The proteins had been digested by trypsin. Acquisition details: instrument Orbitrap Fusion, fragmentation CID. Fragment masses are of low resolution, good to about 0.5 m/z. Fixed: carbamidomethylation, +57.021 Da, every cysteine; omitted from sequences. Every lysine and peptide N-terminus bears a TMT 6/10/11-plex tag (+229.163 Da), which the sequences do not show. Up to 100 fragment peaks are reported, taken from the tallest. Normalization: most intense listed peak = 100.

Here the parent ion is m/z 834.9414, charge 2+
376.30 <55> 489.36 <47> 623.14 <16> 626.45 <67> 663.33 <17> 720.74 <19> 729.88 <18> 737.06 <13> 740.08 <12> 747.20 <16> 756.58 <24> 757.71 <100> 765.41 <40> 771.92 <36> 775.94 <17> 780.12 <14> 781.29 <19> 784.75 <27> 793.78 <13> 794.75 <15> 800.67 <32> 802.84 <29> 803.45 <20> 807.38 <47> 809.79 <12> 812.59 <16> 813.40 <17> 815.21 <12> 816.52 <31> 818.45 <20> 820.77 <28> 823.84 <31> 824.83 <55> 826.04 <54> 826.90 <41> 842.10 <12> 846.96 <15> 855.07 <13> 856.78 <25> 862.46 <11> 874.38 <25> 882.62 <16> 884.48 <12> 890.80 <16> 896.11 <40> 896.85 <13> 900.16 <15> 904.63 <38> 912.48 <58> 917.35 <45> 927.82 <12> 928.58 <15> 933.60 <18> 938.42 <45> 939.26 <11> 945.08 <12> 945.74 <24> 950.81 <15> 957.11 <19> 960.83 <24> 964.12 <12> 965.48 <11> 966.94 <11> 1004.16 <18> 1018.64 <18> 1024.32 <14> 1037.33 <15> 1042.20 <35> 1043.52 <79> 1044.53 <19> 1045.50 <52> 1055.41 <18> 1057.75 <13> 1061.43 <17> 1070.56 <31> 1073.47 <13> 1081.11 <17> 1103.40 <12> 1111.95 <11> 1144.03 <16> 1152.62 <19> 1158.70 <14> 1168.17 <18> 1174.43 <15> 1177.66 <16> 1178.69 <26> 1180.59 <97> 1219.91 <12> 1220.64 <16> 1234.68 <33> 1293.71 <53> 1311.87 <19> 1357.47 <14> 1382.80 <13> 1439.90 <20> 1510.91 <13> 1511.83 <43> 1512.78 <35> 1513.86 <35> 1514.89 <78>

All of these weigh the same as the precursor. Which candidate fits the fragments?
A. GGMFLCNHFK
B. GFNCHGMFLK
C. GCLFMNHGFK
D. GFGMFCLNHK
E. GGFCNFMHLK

E, namely GGFCNFMHLK. b and y ions matched: 4 for A, 6 for B, 3 for C, 7 for D and 14 for E.

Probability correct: 0.99
Peak annotations:
mz,ion
376.30,y1
489.36,y2
626.45,y3
904.63,y5
1018.64,y6
1178.69,y7
1382.80,y9
765.41,b5
912.48,b6
1043.52,b7
1180.59,b8
1293.71,b9
1152.62,a8
1044.53,b7 13C